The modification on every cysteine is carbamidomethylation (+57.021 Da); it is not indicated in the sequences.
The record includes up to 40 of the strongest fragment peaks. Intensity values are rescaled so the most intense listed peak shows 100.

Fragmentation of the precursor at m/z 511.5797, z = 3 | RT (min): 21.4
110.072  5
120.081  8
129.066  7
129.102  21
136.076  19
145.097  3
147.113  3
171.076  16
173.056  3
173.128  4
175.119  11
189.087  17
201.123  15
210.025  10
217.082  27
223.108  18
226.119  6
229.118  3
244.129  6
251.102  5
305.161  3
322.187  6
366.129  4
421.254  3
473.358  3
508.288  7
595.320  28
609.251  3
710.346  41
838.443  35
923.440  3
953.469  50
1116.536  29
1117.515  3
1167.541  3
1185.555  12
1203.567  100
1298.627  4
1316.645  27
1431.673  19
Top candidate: TDISYDKDSSVFR (prob. 0.99)
Calculated mass: 1531.7155 Da
Precursor mass error: +1.2 ppm
Intensity explained: 85%
Cleavages seen: 12 of 12
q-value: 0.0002
Fragment matches: y1 +R = 175.119 | y2 +F = 322.187 | y3 +V = 421.254 | y4 +S = 508.288 | y5 +S = 595.320 | y6 +D = 710.346 | y7 +K = 838.443 | y8 +D = 953.469 | y9 +Y = 1116.536 | y10 +S = 1203.567 | y11 +I = 1316.645 | y12 +D = 1431.673 | b2 +TD = 217.082 | y2-NH3 = 305.161 | y10-H2O = 1185.555 | y11-H2O = 1298.627 | a2 = 189.087 | IS-CO internal = 173.128 | IS internal = 201.123 | SY-CO internal = 223.108 | DI internal = 229.118 | DK internal = 244.129 | SY internal = 251.102 | SYD internal = 366.129 | immonium F = 120.081 | immonium Y = 136.076

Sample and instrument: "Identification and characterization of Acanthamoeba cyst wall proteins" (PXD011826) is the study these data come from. The material is from Acanthamoeba castellanii str. Neff. Sample conditions: strain: Neff; material: purified mature cyst walls. The digestion used trypsin.